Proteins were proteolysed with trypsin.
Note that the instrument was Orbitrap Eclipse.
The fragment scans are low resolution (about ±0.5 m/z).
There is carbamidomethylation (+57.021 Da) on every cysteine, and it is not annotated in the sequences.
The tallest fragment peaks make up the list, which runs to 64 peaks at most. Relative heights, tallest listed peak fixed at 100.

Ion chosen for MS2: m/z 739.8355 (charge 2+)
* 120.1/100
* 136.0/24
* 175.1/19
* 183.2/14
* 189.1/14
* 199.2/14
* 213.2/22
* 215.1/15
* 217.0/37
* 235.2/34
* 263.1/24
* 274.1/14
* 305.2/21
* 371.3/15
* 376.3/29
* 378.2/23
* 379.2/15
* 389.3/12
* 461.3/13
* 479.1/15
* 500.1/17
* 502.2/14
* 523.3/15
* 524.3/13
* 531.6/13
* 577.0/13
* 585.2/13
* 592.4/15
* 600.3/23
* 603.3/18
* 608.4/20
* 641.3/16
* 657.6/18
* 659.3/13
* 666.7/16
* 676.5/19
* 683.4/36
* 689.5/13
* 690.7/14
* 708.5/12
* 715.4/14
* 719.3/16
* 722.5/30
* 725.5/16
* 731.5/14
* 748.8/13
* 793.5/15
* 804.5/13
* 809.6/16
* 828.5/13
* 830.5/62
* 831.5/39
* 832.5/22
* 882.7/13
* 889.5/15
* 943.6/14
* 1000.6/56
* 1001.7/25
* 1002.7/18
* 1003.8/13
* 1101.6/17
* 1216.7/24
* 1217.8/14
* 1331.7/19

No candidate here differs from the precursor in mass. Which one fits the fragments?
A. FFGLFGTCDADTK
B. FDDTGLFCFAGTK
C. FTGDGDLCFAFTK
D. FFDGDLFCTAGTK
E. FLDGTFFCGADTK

B fits best. Matched b and y ions by option: 3 for A, 15 for B, 3 for C, 6 for D and 5 for E.

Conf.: very strong
Peak annotations: a2 = 235.2, b2 = 263.1, y3 = 305.2, y4 = 376.3, b3 = 378.2, b4-18 = 461.3, b4 = 479.1, y5 = 523.3, y6 = 683.4, y7 = 830.5, y7+i = 831.5, y8 = 943.6, y9 = 1000.6, y9+i = 1001.7, y10 = 1101.6, y11 = 1216.7, y11+i = 1217.8, y12 = 1331.7